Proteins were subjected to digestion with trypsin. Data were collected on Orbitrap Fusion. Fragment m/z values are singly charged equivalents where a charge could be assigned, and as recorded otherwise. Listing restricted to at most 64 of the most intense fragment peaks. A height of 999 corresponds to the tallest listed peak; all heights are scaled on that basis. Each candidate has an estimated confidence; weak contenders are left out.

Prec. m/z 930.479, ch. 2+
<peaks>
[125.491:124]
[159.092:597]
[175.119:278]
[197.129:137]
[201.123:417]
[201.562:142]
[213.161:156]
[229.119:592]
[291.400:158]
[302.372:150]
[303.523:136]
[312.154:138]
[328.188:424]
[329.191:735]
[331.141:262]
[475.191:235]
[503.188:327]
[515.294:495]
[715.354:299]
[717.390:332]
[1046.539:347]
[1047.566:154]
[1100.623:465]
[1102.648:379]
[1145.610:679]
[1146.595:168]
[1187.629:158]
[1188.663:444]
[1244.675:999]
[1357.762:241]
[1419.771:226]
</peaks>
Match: GDSGWIVVDTLTTPATAR, probability 0.90
Modified residues: none
Molecular formula: C81H130N22O28
Monoisotopic mass: 1858.9425 Da
Intensity explained: 58%
Bonds covered: 7 of 17
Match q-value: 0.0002
Measured neutral mass: 1858.943 Da
Order not fixed by the main ion series: G1-W5, D9-L11, P14-A17
Fragment matches: y1 +R 175.119; y5 515.294; y7 +TT 717.390; y10 +DTL 1046.539; y11 +V 1145.610; y12 +V 1244.675; y13 +I 1357.762; b5 503.188; b7 +IV 715.354; y3-H2O 329.191; a5 475.191; internal IV 213.161; internal SGW 331.141; imm. W 159.092